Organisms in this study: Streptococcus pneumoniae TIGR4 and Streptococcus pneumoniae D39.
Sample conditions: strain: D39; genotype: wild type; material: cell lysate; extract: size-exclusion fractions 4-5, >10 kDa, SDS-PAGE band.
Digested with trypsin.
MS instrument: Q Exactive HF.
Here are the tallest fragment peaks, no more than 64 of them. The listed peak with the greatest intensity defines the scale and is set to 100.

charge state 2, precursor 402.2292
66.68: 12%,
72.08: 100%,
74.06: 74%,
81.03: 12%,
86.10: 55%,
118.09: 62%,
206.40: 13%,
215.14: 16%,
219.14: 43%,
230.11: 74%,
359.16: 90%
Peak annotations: 118.09 [y1+] | 219.14 [y2+] | 230.11 [b2+] | 359.16 [b3+] | 74.06 [a1+] | 215.14 [internal IT] | 72.08 [Imm-V] | 86.10 [Imm-L/I]
Candidate sequences: {"TQEIITV": "98%"}
Molecular formula: C35H62N8O13 | Error: +0.3 ppm | Cleavages seen: 4 of 6 | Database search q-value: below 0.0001 | Species: Streptococcus pneumoniae